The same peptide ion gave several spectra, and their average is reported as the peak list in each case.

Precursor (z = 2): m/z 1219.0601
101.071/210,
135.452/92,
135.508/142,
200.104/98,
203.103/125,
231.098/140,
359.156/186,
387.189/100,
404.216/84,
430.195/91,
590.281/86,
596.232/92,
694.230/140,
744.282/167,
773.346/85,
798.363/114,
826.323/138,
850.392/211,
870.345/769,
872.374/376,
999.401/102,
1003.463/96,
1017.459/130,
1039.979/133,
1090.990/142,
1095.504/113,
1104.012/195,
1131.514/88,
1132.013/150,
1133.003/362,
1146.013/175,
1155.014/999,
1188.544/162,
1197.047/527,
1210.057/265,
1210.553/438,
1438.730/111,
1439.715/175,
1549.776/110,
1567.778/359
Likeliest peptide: TEQATTTDELAFTRPYGEQEK + a sodium ion in place of a proton (+21.982 Da) (site open)
How sure: 90%
Competing matches: none
Protein's organism: Escherichia coli
Assigned peaks: 101.07 immonium Q; 200.10 internal-QA; 203.10 a2; 231.10 b2; 359.16 b3; 387.19 y3-17; 404.22 y3; 430.20 b4; 590.28 y5; 850.39 y7; 870.35 b8; 999.40 b9; 1017.46 b18(2+); 1039.98 y18(2+); 1095.50 y19-17(2+); 1104.01 y19(2+); 1146.01 b20(2+); 1210.06 parent-18(2+); 1210.55 parent-17(2+); 1438.73 y12; 1439.72 y12 iso1; 1549.78 y13-18; 1567.78 y13

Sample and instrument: The sample originates from Escherichia coli. For these spectra the fragmentation method was HCD.